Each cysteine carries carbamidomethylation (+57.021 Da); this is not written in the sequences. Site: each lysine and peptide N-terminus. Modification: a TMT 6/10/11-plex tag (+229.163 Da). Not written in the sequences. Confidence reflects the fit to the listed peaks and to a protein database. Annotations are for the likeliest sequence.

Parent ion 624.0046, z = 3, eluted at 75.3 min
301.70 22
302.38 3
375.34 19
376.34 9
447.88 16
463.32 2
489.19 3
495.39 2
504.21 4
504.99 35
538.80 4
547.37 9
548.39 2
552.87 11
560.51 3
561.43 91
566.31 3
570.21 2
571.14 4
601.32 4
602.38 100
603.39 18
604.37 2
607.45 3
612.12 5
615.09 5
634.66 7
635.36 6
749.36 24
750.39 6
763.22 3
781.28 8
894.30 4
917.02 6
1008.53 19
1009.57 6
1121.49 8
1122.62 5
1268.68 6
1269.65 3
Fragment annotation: 301.70 [y3^2]; 375.34 [y4^2]; 447.88 [b6^2]; 504.99 [b7^2]; 547.37 [b3]; 548.39 [b3 isotope]; 561.43 [b8^2]; 602.38 [y3]; 603.39 [y3 isotope]; 749.36 [y4]; 750.39 [y4 isotope]; 781.28 [b5]; 894.30 [b6]; 1008.53 [b7]; 1009.57 [b7 isotope]; 1121.49 [b8]; 1122.62 [b8 isotope]; 1268.68 [b9]; 1269.65 [b9 isotope]
Shortlist:
* DSDSFLNIFPEK (99%)
Modified residues: only the fixed ones
Mass error: -0.3 ppm
Explained intensity: 82%
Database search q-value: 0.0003
From protein: Microtubule-actin cross-linking factor 1, isoforms 6/7 (MACF1, O94854)
Protein positions: 801-812
Organism: Homo sapiens
Neutral mass: 1868.992 Da
Residues whose order the peaks leave open: D1-D3, S4-F5, P10-K12

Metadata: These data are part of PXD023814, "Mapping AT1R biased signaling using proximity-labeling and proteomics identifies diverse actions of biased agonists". The sample derives from Homo sapiens. The sample: material: cells (streptavidin-enriched proximity-labeled proteins); genotype: doxycycline-inducible AT1R-APEX overexpression; extract: biotin-streptavidin enrichment; method: TMT multiplexed labeling, Orbitrap. enzyme=trypsin. The fragmentation method was CID. Low-resolution MS/MS; allow 0.5 m/z on fragment masses.